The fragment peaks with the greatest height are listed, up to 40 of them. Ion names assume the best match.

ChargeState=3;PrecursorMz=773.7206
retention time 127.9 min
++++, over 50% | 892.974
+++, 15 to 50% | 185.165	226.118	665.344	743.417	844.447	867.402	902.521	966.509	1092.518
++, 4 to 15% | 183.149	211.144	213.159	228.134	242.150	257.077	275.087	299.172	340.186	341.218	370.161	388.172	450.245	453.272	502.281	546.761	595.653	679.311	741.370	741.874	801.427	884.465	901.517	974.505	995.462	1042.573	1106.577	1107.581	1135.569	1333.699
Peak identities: 502.281 [y4], 665.344 [y5 +Y], 867.402 [y7 +SD], 995.462 [y8 +Q], 1092.518 [y9 +P], 546.761 [y9^2+], 299.172 [b3 +LGQ], 340.186 [internal-PLE], 453.272 [internal-PLEL]
Rank 1: LGQPLELQYGQPQSDYPVMR, 90%
Elemental formula: C103H159N27O32S | Cleavages seen: 6 of 19 | Source protein: DUF541 domain-containing protein (CT1867, Q8KBC2) | Taxon: Chlorobaculum tepidum | Order not fixed by the main ion series: L1-Q3, P4-Q11, S14-D15, P17-R20

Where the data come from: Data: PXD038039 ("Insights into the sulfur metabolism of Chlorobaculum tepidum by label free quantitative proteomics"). The biological material was derived from Chlorobaculum tepidum TLS. Conditions of this sample: material: whole cell lysate; time: 40 hours post incubation. Proteolysis: trypsin. Fragmentation = HCD.